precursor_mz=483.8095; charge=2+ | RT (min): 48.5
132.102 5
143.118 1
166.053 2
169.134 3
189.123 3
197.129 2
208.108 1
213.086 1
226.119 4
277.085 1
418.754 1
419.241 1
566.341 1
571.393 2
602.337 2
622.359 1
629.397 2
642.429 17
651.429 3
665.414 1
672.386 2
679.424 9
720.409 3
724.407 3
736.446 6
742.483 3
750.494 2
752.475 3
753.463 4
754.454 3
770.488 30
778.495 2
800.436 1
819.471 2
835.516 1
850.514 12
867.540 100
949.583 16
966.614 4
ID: VPQARLLGL - 99%
Chemical formula: C44H79N13O11 | Mass error: +2.3 ppm | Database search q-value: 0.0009 | Protein match: Plakophilin-4 (PKP4, Q99569) | Protein's organism: Homo sapiens | Neutral mass: 965.604 Da
Ion assignments:
- 132.10: y1
- 189.12: y2
- 571.39: y5
- 642.43: y6
- 770.49: y7
- 867.54: y8
- 197.13: b2
- 665.41: b6
- 778.50: b7
- 835.52: b8
- 753.46: y7-NH3
- 850.51: y8-NH3
- 169.13: a2
- 750.49: a7
- 966.61: p
- 226.12: internal-PQ
- 566.34: internal-PQARL
- 679.42: internal-PQARLL

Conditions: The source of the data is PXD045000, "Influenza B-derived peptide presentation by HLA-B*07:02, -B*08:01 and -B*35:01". The analysed material came from Homo sapiens. Conditions of this sample: strain: C1R.B*07:02; material: B-lymphoblastoid cells; genotype: transfected with HLA-B*07:02; treatment: uninfected; extract: HLA class I peptides immunopurified with W6/32 antibody; fraction: pool 4. The workflow contained no protease digestion step. Measured on Q Exactive.